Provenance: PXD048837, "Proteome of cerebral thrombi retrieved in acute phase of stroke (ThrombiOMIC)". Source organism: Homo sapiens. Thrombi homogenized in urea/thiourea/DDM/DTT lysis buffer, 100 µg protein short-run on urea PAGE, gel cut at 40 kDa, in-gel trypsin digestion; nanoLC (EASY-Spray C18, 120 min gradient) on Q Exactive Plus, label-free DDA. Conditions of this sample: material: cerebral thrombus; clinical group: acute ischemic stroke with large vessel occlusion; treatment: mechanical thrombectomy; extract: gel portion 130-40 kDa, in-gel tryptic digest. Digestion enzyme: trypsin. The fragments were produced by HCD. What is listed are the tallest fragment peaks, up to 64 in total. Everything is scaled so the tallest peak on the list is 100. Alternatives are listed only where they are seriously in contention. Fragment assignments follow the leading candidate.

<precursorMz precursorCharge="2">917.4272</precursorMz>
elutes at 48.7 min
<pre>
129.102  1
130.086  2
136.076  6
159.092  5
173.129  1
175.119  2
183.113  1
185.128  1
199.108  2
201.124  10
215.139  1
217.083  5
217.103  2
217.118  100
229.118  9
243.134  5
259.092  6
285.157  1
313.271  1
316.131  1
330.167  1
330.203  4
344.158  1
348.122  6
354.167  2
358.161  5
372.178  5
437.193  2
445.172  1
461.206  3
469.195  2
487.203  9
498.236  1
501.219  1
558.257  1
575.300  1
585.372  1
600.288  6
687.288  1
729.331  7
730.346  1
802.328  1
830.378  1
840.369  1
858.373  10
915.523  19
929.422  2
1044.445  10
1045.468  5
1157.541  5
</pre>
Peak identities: 217.118 -> y2, 330.203 -> y3, 229.118 -> b2, 358.161 -> b3, 487.203 -> b4, 600.288 -> b5, 729.331 -> b6, 858.373 -> b7, 1044.445 -> b8, 1157.541 -> b9, 199.108 -> y2-18, 469.195 -> b4-18, 840.369 -> b7-18, 201.124 -> a2, 330.167 -> a3, 830.378 -> a7, 215.139 -> internal LE-28, 217.083 -> internal SE, 243.134 -> internal LE, 259.092 -> internal EE, 316.131 -> internal EW, 348.122 -> internal SEM, 354.167 -> internal LEE-18, 372.178 -> internal LEE, 445.172 -> internal EEW, 461.206 -> internal ISEM, 501.219 -> internal EELE, 558.257 -> internal LEEW, 159.092 -> immonium W
Candidate sequences:
#1 DLEELEEWISEMLPT (0.99)
Intensity explained: 80%; Precursor neutral mass: 1832.840 Da; Peptide ends: one end was not made by the enzyme; Order taken from the database: D1-L2, S10-M12, P14-T15